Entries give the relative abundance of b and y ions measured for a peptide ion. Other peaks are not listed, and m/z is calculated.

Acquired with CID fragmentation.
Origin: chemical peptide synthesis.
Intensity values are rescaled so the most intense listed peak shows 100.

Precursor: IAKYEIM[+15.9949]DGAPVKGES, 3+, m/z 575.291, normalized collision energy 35
185.128 2 b2
235.092 3 y2
308.669 46 y6++
313.223 3 b3
344.187 2 y7++
420.209 4 y4
430.211 2 y9++
433.228 10 b7++
476.287 2 b4
490.742 6 b8++
503.729 11 y10++
519.277 13 y5
554.771 41 b10++
560.271 4 y11++
605.329 4 b5
616.330 100 y6
652.831 2 b12++
687.367 6 y7
706.324 3 y13++
716.879 3 b13++
718.413 10 b6
744.389 6 y8
745.390 4 b14++
770.372 21 y14++
805.890 9 y15++
809.911 39 b15++
859.416 11 y9
865.449 3 b7
980.476 10 b8
1037.497 1 b9
1108.534 13 b10

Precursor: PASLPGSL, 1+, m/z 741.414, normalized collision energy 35
256.129 4 b3
276.155 1 y3
369.213 14 b4
373.208 100 y4
466.266 5 b5
486.292 10 y5
523.287 3 b6
573.324 2 y6
610.320 20 b7
644.361 2 y7

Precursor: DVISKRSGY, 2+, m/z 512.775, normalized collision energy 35
182.081 1 y1
215.103 18 b2
305.669 1 y5++
326.135 1 y3
328.187 5 b3
349.185 13 y6++
405.727 100 y7++
415.219 2 b4
422.238 3 b8++
455.261 46 y8++
482.236 14 y4
610.331 18 y5
697.363 75 y6
699.415 4 b6
810.447 30 y7

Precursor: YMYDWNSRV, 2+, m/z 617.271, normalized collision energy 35
274.187 2 y2
295.111 28 b2
361.219 7 y3
458.174 8 b3
470.220 10 y7++
475.262 15 y4
535.740 4 y8++
558.732 29 b8++
573.201 13 b4
661.342 21 y5
759.281 6 b5
776.369 31 y6
873.324 2 b6
939.432 100 y7
1070.472 4 y8
1116.457 1 b8